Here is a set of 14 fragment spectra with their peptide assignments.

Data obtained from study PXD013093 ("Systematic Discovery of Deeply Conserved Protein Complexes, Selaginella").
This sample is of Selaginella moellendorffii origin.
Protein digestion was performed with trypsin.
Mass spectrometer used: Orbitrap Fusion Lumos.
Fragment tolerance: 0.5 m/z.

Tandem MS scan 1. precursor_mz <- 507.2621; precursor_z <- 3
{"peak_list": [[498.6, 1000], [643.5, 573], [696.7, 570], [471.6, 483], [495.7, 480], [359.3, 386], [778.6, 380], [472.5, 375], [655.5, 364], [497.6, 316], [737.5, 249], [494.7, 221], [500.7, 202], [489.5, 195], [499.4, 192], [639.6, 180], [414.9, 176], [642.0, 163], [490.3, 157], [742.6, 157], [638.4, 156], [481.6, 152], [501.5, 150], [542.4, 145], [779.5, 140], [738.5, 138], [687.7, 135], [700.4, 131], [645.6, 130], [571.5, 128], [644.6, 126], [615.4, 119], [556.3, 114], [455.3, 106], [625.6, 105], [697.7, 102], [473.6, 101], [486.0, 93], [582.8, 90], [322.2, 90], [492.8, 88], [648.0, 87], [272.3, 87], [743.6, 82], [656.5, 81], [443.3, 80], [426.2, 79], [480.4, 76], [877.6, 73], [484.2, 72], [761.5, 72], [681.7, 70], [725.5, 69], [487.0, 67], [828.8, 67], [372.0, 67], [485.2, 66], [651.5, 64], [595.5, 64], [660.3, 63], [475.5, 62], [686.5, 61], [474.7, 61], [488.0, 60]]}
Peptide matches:
#1 KNIAMGYVSTGNHK, probability 0.99
Intensity explained: 28%
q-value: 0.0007
Peak labels: 455.3 y4, 556.3 y5, 643.5 y6, 742.6 y7, 372.0 y7^2+, 582.8 y11^2+, 639.6 y12^2+, 696.7 y13^2+, 615.4 b6, 778.6 b7, 877.6 b8, 725.5 y7-NH3, 761.5 b7-NH3, 687.7 b13^2+ or y13-H2O^2+, 644.6 y6 isotope, 743.6 y7 isotope, 779.5 b7 isotope

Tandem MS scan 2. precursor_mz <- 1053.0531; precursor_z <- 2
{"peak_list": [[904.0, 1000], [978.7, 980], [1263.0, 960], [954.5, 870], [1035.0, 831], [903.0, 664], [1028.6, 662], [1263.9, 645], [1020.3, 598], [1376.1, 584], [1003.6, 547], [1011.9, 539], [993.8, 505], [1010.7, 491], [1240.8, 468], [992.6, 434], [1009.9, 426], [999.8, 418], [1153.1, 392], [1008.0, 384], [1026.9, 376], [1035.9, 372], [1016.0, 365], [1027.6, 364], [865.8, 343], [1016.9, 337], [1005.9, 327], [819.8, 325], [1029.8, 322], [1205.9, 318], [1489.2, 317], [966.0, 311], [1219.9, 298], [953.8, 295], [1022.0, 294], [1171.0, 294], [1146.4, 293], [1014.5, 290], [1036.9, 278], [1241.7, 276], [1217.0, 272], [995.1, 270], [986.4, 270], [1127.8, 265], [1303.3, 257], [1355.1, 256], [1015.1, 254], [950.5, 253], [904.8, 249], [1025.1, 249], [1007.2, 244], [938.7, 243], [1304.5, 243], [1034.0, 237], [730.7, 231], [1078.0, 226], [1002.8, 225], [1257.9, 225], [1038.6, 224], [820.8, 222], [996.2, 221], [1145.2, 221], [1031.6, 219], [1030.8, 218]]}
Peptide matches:
#1 GDEPAFLLGQVINGEGVVYK, probability 0.90
Intensity explained: 27%
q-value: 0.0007
Peak labels: 865.8 y8, 978.7 y9, 1078.0 y10, 1205.9 y11, 1263.0 y12, 1376.1 y13, 1489.2 y14, 730.7 b7, 1028.6 b10, 1127.8 b11, 1240.8 b12, 1355.1 b13, 1241.7 b12 isotope, 1263.9 y12 isotope

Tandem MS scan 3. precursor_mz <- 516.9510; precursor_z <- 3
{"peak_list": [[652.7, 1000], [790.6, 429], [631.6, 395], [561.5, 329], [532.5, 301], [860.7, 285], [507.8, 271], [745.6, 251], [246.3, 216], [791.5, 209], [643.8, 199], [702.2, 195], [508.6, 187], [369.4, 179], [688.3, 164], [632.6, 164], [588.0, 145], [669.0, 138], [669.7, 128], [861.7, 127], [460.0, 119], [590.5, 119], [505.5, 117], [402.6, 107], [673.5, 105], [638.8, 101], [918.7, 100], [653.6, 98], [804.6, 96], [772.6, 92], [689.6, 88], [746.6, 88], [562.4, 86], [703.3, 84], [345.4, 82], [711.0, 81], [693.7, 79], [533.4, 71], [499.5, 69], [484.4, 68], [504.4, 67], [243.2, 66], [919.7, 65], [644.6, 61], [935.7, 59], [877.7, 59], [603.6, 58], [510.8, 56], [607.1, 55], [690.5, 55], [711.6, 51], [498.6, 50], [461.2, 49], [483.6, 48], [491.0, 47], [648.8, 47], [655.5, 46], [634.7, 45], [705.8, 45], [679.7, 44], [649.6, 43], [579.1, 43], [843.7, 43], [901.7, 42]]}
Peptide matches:
#1 RLVYVNDKGEEVK, probability 0.99
Intensity explained: 53%
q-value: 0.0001
Peak labels: 246.3 y2, 504.4 y4, 561.5 y5, 345.4 y6^2+, 804.6 y7, 918.7 y8, 460.0 y8^2+, 369.4 b3, 532.5 b4, 631.6 b5, 745.6 b6, 860.7 b7, 588.0 b10^2+, 652.7 b11^2+, 702.2 b12^2+, 603.6 a5, 533.4 b4 isotope, 562.4 y5 isotope, 632.6 b5 isotope, 746.6 b6 isotope, 861.7 b7 isotope, 919.7 y8 isotope

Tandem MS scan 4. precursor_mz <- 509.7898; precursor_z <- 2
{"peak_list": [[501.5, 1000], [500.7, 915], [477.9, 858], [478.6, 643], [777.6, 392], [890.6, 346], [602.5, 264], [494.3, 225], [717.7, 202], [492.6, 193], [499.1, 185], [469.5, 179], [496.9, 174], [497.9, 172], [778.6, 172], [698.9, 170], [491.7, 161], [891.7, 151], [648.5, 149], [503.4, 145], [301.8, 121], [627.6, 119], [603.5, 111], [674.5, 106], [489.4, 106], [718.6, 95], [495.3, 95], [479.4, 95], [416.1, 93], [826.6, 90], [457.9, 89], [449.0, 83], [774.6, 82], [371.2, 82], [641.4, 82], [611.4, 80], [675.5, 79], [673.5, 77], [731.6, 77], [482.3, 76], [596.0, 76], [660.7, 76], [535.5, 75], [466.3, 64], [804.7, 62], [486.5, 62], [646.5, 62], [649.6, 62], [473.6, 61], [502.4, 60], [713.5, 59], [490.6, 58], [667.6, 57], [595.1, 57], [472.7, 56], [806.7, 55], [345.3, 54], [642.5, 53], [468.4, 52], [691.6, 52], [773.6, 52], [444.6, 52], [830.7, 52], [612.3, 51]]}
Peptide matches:
#1 KLELM(ox)GGVR, probability 0.95
Intensity explained: 25%
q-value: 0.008
Peak labels: 535.5 y5, 648.5 y6, 777.6 y7, 890.6 y8, 466.3 b4-H2O, 826.6 b8-H2O, 371.2 b3 or y4-NH3, 500.7 precursor-H2O^2+, 649.6 y6 isotope, 778.6 y7 isotope, 891.7 y8 isotope

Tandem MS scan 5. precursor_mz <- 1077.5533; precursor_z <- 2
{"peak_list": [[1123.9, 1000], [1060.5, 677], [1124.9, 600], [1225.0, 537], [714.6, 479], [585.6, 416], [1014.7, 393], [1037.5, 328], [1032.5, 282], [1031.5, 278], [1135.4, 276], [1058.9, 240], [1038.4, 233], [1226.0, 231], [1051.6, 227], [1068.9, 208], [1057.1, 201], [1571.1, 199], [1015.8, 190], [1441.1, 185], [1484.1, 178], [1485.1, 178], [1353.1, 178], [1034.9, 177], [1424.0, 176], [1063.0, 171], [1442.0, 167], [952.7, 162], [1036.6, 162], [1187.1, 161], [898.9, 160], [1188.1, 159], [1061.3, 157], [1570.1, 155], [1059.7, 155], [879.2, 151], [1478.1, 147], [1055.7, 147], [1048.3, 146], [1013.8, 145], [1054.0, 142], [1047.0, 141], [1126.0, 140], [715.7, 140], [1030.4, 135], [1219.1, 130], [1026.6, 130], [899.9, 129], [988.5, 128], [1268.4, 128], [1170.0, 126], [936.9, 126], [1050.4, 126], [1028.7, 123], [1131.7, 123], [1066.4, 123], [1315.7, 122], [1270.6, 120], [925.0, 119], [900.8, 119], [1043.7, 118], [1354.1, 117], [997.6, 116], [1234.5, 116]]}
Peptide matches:
#1 QNLWEMQTPQAIEPSLLR, probability 0.99
Intensity explained: 45%
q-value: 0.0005
Peak labels: 585.6 y5, 714.6 y6, 898.9 y8, 1123.9 y10, 1225.0 y11, 1353.1 y12, 1484.1 y13, 1031.5 b8, 1441.1 b12, 1570.1 b13, 1014.7 b8-NH3, 1424.0 b12-NH3, 1013.8 b8-H2O or y17^2+, 1068.9 precursor-H2O^2+, 715.7 y6 isotope, 1015.8 b8-NH3 isotope, 1124.9 y10 isotope, 1226.0 y11 isotope, 1354.1 y12 isotope, 1442.0 b12 isotope, 1485.1 y13 isotope

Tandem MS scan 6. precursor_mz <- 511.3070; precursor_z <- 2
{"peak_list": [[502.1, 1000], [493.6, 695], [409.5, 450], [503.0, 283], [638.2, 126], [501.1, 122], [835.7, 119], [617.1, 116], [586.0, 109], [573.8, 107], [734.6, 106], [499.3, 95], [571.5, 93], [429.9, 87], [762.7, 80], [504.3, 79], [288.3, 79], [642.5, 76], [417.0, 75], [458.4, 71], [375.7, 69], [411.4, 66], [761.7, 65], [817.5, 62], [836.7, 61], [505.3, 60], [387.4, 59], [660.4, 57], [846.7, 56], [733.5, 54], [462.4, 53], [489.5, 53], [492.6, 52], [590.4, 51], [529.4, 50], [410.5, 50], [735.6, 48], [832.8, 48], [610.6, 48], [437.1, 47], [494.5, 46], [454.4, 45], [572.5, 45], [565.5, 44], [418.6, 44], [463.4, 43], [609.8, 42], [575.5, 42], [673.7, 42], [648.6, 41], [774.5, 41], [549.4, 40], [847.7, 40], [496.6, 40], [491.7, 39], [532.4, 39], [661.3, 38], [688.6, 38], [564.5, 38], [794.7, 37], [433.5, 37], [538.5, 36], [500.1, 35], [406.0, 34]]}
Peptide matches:
#1 VSTYIAVLR, probability 0.99
Intensity explained: 34%
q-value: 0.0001
Peak labels: 387.4 y3, 458.4 y4, 571.5 y5, 734.6 y6, 835.7 y7, 409.5 y7-H2O^2+, 502.1 precursor-H2O^2+, 572.5 y5 isotope, 735.6 y6 isotope, 836.7 y7 isotope

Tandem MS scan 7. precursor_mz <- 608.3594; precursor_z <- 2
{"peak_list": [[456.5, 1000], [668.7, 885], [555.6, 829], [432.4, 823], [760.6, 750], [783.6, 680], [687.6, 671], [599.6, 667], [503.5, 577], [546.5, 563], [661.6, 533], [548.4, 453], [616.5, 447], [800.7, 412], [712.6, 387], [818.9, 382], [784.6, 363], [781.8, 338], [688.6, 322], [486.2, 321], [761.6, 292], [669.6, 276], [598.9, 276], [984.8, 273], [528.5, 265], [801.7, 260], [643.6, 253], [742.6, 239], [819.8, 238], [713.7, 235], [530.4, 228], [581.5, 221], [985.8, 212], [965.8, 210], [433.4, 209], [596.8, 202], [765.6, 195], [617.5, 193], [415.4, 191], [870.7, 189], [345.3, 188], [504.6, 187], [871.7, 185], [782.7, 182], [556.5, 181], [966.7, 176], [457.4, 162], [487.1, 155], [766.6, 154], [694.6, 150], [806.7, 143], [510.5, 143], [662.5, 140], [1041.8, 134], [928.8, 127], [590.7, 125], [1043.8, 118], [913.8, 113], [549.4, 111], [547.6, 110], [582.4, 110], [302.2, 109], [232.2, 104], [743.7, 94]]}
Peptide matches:
#1 TADFLLVPIAR, probability 0.99
Intensity explained: 41%
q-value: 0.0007
Peak labels: 456.5 y4, 555.6 y5, 668.7 y6, 781.8 y7, 928.8 y8, 1043.8 y9, 548.4 b5, 661.6 b6, 760.6 b7, 1041.8 b10, 530.4 b5-H2O, 643.6 b6-H2O, 742.6 b7-H2O, 599.6 precursor-H2O^2+, 457.4 y4 isotope, 549.4 b5 isotope, 556.5 y5 isotope, 662.5 b6 isotope, 669.6 y6 isotope, 743.7 b7-H2O isotope, 761.6 b7 isotope, 782.7 y7 isotope

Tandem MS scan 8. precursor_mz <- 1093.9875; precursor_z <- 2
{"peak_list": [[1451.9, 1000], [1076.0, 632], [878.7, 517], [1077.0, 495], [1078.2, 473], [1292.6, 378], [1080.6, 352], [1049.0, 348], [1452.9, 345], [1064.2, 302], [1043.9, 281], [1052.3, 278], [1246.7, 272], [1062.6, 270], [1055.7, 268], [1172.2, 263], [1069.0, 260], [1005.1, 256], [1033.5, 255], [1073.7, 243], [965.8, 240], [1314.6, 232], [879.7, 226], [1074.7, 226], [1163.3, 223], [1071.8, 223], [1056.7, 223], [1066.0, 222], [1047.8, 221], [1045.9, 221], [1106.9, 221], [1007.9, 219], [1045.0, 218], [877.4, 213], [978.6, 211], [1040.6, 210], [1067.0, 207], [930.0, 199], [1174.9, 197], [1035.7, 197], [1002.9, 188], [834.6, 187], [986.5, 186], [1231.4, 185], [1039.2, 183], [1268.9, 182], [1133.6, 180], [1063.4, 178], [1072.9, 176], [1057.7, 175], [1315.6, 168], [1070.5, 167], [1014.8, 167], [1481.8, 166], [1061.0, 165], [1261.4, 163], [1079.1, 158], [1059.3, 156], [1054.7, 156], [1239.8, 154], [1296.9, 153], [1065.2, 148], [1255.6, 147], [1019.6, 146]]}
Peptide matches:
#1 GSIFDSEPTFSSYGVEHGDR, probability 0.90
Intensity explained: 10%
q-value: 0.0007
Peak labels: 1019.6 y9, 1451.9 y13, 1255.6 b12, 1452.9 y13 isotope

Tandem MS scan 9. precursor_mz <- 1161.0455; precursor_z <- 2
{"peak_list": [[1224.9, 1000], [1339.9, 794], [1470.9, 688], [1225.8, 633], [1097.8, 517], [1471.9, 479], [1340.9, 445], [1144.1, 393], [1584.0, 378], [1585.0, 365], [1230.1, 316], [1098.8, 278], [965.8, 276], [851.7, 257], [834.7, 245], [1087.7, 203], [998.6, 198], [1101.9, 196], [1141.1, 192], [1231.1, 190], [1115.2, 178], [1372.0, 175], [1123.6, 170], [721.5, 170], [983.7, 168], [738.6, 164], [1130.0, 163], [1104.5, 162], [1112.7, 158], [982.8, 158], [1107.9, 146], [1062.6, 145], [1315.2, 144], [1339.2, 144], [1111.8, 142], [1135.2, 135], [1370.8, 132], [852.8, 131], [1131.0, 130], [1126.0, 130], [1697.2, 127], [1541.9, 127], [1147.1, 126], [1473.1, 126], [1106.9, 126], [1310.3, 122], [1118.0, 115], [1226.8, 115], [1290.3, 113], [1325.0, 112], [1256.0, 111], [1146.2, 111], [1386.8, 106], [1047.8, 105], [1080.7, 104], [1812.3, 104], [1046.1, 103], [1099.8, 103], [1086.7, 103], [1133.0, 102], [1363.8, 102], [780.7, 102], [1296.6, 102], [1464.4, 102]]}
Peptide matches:
#1 NPDLANLLMDPEFATEM(ox)VER, probability 0.90
Intensity explained: 51%
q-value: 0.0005
Taxon: Selaginella moellendorffii
Peak labels: 780.7 y6, 1224.9 y10, 1339.9 y11, 1584.0 y13, 1697.2 y14, 1104.5 y19^2+, 738.6 b7, 982.8 b9, 1097.8 b10, 1541.9 b14, 721.5 b7-NH3, 834.7 b8-NH3, 965.8 b9-NH3, 1080.7 b10-NH3, 851.7 b8 or y7, 1470.9 y12 or b13, 1098.8 b10 isotope, 1225.8 y10 isotope, 1340.9 y11 isotope, 1585.0 y13 isotope

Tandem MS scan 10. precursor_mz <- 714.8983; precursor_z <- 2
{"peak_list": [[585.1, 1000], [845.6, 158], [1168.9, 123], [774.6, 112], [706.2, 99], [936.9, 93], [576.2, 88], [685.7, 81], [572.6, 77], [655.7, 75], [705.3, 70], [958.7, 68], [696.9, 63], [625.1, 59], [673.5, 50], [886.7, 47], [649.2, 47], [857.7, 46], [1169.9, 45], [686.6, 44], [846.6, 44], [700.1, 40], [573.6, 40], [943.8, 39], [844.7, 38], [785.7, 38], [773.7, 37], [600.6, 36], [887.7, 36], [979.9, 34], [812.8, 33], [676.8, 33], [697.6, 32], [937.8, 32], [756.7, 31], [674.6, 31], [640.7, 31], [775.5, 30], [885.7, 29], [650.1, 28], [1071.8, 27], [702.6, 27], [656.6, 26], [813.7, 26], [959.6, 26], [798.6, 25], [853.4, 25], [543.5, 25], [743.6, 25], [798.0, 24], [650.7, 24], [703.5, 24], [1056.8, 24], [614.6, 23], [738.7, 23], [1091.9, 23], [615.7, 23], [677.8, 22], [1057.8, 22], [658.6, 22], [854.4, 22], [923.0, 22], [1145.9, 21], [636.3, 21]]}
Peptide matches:
#1 LFPLLATTYAYR, probability 0.99
Intensity explained: 57%
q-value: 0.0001
Peak labels: 572.6 y4, 673.5 y5, 774.6 y6, 845.6 y7, 958.7 y8, 1071.8 y9, 1168.9 y10, 585.1 y10^2+, 655.7 b6, 857.7 b8, 1091.9 b10, 576.2 y10-H2O^2+, 738.7 b7-H2O, 706.2 precursor-H2O^2+, 775.5 y6 isotope, 846.6 y7 isotope, 959.6 y8 isotope, 1169.9 y10 isotope

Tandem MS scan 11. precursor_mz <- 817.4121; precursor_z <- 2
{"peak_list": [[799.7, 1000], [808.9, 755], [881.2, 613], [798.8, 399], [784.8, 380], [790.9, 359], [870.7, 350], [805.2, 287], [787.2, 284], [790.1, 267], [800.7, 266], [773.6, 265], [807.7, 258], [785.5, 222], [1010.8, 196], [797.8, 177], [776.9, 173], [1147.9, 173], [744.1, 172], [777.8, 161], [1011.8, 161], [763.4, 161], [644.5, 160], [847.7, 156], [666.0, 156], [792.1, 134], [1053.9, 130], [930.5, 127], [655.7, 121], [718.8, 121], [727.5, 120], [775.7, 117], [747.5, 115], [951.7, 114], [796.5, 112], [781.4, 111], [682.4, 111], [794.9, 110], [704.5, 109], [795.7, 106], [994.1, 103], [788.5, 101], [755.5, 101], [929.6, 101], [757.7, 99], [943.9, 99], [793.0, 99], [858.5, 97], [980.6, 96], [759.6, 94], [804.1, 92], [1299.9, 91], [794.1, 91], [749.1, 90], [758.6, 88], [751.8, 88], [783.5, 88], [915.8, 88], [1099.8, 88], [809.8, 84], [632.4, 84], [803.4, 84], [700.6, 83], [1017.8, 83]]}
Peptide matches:
#1 AQATDHYAQLTVTSK, probability 0.99
Intensity explained: 7%
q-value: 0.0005
Taxon: Selaginella moellendorffii
Peak labels: 847.7 y8, 1010.8 y9, 1147.9 y10, 858.5 b8, 1099.8 b10, 1299.9 b12

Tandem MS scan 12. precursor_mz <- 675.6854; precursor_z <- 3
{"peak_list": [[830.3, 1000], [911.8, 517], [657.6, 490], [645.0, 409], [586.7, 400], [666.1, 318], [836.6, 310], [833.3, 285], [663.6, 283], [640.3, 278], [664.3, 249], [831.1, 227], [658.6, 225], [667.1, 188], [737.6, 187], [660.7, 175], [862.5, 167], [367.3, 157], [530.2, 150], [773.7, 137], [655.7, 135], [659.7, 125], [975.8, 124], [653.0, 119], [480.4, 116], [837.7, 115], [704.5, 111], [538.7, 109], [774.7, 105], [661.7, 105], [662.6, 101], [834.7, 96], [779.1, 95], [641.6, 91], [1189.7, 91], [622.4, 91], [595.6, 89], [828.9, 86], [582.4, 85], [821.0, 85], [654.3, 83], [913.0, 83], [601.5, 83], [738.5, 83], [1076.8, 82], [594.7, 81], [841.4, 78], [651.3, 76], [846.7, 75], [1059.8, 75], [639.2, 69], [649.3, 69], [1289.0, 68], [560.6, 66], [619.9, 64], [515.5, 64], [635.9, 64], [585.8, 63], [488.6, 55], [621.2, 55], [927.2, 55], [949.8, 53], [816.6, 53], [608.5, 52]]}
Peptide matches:
#1 GPGTAMEFALTLVEQLYGK, probability 0.90
Intensity explained: 45%
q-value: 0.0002
Peak labels: 367.3 y3, 480.4 y4, 608.5 y5, 737.6 y6, 836.6 y7, 949.8 y8, 582.4 y10^2+, 515.5 b6, 862.5 b9, 488.6 b10^2+, 1076.8 b11, 538.7 b11^2+, 1189.7 b12, 595.6 b12^2+, 1289.0 b13, 645.0 b13^2+, 773.7 b15^2+, 830.3 b16^2+, 911.8 b17^2+, 927.2 y17-H2O^2+, 586.7 b12-H2O^2+, 635.9 b13-H2O^2+, 738.5 y6 isotope, 837.7 y7 isotope

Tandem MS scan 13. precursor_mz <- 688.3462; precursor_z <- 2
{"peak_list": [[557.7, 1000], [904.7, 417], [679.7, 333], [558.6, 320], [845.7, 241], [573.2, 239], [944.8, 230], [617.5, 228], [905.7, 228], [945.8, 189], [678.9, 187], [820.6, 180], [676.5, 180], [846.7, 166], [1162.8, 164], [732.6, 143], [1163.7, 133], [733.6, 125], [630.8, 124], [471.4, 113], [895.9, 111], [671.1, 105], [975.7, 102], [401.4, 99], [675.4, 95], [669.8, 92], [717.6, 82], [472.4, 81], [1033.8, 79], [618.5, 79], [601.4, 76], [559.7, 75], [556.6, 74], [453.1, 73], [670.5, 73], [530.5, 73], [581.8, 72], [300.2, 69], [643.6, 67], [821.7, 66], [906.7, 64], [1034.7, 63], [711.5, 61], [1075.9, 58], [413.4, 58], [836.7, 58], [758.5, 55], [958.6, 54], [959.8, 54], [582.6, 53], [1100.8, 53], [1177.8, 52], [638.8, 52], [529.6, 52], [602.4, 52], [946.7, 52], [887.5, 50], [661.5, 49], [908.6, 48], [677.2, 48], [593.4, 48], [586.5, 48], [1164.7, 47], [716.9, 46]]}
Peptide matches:
#1 VVEDISFNAPER, probability 0.99
Intensity explained: 22%
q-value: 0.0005
Peak labels: 401.4 y3, 586.5 y5, 820.6 y7, 1177.8 y10, 556.6 b5, 643.6 b6, 904.7 b8, 975.7 b9, 958.6 b9-NH3, 679.7 precursor-H2O^2+, 821.7 y7 isotope, 905.7 b8 isotope

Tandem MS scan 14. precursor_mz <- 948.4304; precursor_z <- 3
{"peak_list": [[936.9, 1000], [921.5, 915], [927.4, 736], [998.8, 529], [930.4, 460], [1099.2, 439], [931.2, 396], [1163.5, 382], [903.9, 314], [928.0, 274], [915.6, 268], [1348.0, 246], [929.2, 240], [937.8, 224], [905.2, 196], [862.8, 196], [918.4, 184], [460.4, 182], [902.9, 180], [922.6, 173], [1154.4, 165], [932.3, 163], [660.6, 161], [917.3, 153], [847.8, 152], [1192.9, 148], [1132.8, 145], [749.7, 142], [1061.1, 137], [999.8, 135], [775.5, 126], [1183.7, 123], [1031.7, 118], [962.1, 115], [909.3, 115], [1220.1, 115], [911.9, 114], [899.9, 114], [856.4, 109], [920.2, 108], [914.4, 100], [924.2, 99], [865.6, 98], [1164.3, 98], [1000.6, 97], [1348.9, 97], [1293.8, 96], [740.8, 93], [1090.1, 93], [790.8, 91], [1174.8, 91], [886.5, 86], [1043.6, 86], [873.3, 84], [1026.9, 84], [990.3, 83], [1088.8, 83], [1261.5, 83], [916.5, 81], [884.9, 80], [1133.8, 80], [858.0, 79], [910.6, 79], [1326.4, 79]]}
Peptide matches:
#1 EEM(ox)IESIHESSHATNTQQDSIGVER, probability 0.90
Intensity explained: 30%
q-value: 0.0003
Peak labels: 460.4 y4, 660.6 y6, 775.5 y7, 903.9 y8, 1031.7 y9, 1132.8 y10, 1348.0 y12, 865.6 y16^2+, 930.4 y17^2+, 998.8 y18^2+, 1163.5 y21^2+, 862.8 y23^3+, 1192.9 b21^2+, 1326.4 b24-H2O^2+, 847.8 b23^3+ or b15-H2O^2+, 1183.7 b10-H2O or b21-H2O^2+, 1133.8 y10 isotope, 1348.9 y12 isotope